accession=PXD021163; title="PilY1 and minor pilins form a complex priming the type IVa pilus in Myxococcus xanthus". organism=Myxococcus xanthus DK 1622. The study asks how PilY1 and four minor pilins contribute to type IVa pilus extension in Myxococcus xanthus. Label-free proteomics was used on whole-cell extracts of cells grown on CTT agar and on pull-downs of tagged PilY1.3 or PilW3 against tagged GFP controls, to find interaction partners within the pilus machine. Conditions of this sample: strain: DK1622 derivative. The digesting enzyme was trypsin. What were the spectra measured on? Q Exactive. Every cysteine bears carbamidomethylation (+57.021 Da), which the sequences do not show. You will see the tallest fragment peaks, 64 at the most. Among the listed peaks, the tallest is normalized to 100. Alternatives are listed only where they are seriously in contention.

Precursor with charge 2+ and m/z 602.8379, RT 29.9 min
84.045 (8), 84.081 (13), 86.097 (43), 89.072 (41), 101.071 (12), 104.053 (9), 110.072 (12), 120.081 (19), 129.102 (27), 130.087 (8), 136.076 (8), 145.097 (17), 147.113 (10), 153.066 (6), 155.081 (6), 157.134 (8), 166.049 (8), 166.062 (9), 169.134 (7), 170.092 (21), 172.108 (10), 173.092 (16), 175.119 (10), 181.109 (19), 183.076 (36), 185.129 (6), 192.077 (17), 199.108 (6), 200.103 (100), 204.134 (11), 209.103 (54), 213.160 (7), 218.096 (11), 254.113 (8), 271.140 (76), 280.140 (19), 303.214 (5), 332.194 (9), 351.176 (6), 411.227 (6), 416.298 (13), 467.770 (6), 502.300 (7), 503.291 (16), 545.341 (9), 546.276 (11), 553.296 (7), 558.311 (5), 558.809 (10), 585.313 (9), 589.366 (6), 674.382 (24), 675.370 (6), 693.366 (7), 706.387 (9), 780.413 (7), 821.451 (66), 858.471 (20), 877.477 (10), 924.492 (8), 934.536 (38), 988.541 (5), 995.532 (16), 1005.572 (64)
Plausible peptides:
* AQALFEELRK [0.99]
Monoisotopic mass: 1203.6612 Da
Share of listed intensity explained: 59%
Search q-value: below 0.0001
Precursor neutral mass: 1203.661 Da
Stretches of unproven order: A1-Q2
Peak labels: 84.045 [immonium E-H2O], 84.081 [immonium K-NH3], 86.097 [immonium L/I], 101.071 [immonium Q], 120.081 [immonium F], 129.102 [y1-H2O], 130.087 [y1-NH3], 147.113 [y1], 157.134 [int. AL-CO], 172.108 [a2], 183.076 [b2-NH3], 185.129 [int. AL], 200.103 [b2], 254.113 [b3-NH3], 271.140 [b3], 303.214 [y2], 411.227 [y6^2], 416.298 [y3], 467.770 [y7^2], 503.291 [y8^2], 545.341 [y4], 558.311 [y9-H2O^2], 558.809 [y9-NH3^2], 674.382 [y5], 821.451 [y6], 934.536 [y7], 988.541 [y8-NH3], 1005.572 [y8]
Probably co-isolated: AHAAFGFGLQGK (2+, m/z 602.32): 204.134 [y2], 209.103 [b2], 280.140 [b3], 332.194 [y3], 351.176 [b4], 502.300 [y5], 706.387 [y7], 924.492 [y9], 995.532 [y10]